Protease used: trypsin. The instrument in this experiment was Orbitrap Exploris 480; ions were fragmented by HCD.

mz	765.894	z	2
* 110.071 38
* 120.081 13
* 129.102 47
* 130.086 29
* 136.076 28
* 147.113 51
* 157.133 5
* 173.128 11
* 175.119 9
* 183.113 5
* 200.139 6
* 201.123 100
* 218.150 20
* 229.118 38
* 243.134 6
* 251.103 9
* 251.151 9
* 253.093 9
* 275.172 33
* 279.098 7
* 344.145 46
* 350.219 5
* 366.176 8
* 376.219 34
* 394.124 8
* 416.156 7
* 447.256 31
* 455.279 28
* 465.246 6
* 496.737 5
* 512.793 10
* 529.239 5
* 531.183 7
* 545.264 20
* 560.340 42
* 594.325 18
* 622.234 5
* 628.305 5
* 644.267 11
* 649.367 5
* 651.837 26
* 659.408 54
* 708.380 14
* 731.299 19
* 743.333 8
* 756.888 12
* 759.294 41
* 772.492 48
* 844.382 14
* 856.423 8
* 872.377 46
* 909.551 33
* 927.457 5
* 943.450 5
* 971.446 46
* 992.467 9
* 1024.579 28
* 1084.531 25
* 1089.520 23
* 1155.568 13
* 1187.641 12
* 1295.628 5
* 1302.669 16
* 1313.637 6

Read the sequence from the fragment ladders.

The precursor at m/z 765.894, charge 2+, has a neutral mass of 1529.773 Da.

y series, C-terminal residue first, counted from water plus a proton (19.018):
y1 147.113: +128.095 = K
y2 218.150: +71.037 = A
y3 275.172: +57.022 = G
y4 376.219: +101.047 = T
y5 447.256: +71.037 = A
y6 560.340: +113.084 = L/I
y7 659.408: +99.068 = V
y8 772.492: +113.084 = L/I
y9 909.551: +137.059 = H
y10 1024.579: +115.028 = D
y11 1187.641: +163.062 = Y
y12 1302.669: +115.028 = D
Final y -> MH+: 228.11 = a gap, perhaps D + L/I, or E + V, or M + P

b series from the N-terminal end, starting value H+ (1.007):
b2 229.118: +228.111 = a gap, perhaps D + L/I, or E + V, or M + P
b3 344.145: +115.027 = D
b5 622.234: +278.089 = a gap, perhaps D + Y, or F + M, or M + M(+15.99)
b6 759.294: +137.060 = H
b7 872.377: +113.083 = L/I
b8 971.446: +99.069 = V
b9 1084.531: +113.085 = L/I
b10 1155.568: +71.037 = A
b12 1313.637: +158.069 = a gap, perhaps A + S, or G + T
Step from the final b ion to the whole peptide (MH+ - H2O): 199.13 = a gap, perhaps A + K

The steps fix <228.111>DYDHLVLATGAK, where a mass stands for residues that they leave open. L is written for L/I.

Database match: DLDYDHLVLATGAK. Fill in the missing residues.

228.111 = DL (calculated 228.111)
Total: 1529.773 Da calculated, 1529.773 Da from the precursor.

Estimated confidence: 99%
Fragment annotation:
a2	201.123
y7	659.408
y1	147.113
y8	772.492
y1-H2O	129.102
b7	872.377
b8	971.446
b3	344.145
y6	560.340
b6	759.294
b2	229.118
imm H	110.071
y4	376.219
y3	275.172
y9	909.551
y5	447.256
y1-NH3	130.086
y10	1024.579
imm Y	136.076
y9^2	455.279
y12^2	651.837
b9	1084.531
y2	218.150
a6	731.299
y11^2	594.325
y12	1302.669
y13^2	708.380
a7	844.382
b10	1155.568
precursor-H2O^2	756.888
y11	1187.641
y10^2	512.793
int DY-CO	251.103
int HL	251.151
int DH	253.093
int DHL	366.176
int DYD	394.124
int YDH	416.156
int DY	279.098
int DYDH	531.183
y2-H2O	200.139
int DHLV	465.246
b12	1313.637
b5	622.234
b12-H2O	1295.628
int YDHL	529.239
a8	943.450
int HLV	350.219